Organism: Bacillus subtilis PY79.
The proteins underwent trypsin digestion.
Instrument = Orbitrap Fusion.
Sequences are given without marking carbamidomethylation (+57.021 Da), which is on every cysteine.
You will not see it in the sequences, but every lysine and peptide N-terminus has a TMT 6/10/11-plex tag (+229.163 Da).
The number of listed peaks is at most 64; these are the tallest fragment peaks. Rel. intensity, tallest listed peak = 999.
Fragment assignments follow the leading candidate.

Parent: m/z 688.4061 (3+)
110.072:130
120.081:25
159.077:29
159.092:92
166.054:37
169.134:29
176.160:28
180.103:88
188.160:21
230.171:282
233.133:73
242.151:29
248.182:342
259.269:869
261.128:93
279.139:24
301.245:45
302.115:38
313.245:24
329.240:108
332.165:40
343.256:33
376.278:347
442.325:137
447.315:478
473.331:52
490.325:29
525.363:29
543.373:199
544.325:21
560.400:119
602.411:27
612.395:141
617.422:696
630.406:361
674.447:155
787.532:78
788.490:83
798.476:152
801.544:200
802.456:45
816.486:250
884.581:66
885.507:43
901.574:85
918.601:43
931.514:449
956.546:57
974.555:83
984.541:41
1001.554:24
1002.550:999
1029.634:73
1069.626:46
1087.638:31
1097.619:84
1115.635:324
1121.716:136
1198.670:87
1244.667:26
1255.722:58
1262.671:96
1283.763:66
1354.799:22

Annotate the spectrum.
mz,ion
376.278,y1+
447.315,y2+
560.400,y3+
617.422,y4+
801.544,y6+
329.240,b1+
442.325,b2+
543.373,b3+
630.406,b4+
816.486,b5+
931.514,b6+
1002.550,b7+
1115.635,b8+
1262.671,b9+
884.581,y7-CH4SO+
525.363,b3-H2O+
612.395,b4-H2O+
798.476,b5-H2O+
984.541,b7-H2O+
1097.619,b8-H2O+
1198.670,b9-CH4SO+
1244.667,b9-H2O+
301.245,a1+
602.411,a4+
788.490,a5+
974.555,a7+
1087.638,a8+
233.133,internal LM[+15.9949]-CO
242.151,internal IAG
261.128,internal LM[+15.9949]
302.115,internal WN[+0.9840]
332.165,internal ALM[+15.9949]
159.092,imm. W
230.171,whole tag

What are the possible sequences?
{"VLTSWN[+0.9840]ALM[+15.9949]IAGLAK": 0.99}